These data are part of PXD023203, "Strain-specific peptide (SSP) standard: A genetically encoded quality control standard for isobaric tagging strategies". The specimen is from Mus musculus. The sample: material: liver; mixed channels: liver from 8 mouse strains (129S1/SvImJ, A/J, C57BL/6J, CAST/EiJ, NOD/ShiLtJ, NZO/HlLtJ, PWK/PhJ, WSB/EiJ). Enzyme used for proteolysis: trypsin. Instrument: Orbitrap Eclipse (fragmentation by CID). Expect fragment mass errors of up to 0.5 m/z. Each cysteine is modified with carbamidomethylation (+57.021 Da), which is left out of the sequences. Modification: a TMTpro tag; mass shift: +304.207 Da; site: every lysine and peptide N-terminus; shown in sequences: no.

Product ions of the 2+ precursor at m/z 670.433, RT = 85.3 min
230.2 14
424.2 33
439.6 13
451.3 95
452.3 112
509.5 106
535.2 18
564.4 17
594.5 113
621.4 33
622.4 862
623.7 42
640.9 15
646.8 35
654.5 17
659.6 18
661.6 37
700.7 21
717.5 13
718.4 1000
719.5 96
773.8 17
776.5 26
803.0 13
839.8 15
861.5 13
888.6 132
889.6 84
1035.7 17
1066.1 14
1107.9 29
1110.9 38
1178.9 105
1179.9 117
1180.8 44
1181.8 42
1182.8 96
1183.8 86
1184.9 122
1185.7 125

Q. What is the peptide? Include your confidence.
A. FGIPGLK, confident

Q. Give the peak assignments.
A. 451.3: y1; 564.4: y2; 621.4: y3; 718.4: y4; 888.6: y6; 452.3: b1; 509.5: b2; 622.4: b3; 776.5: b5; 424.2: a1; 594.5: a3; 661.6: parent-H2O++

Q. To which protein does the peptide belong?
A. 4-hydroxy-2-oxoglutarate aldolase, mitochondrial (Hoga1, Q9DCU9), residues 277 to 283.

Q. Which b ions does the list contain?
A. b1, b2, b3 and b5.

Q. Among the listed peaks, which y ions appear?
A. y1, y2, y3, y4 and y6.